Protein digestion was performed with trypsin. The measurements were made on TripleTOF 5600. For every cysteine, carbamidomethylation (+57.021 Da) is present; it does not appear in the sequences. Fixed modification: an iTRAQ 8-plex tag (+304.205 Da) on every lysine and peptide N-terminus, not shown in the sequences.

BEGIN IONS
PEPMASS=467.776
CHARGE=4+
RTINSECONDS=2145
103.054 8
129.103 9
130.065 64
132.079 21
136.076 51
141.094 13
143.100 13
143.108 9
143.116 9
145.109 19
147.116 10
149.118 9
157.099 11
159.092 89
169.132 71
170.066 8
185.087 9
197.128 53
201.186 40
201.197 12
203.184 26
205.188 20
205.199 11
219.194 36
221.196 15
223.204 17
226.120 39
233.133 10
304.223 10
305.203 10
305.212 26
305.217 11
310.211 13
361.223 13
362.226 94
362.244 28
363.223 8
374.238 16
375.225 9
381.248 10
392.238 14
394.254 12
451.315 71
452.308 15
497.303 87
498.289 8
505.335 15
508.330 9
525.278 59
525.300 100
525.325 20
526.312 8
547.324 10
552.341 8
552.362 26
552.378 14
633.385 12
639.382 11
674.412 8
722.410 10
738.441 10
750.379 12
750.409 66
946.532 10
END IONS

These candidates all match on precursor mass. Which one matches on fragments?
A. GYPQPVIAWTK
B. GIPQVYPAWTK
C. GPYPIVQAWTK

Best fit: A

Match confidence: confident
Labelled peaks: imm Y at 136.076, imm W at 159.092, whole tag at 305.212, int PVI at 310.211, int PVIA at 381.248, y1 at 451.315, a2 at 497.303, b2 at 525.300, y2 at 552.362, a4 at 722.410, y3 at 738.441, b4 at 750.409, b6 at 946.532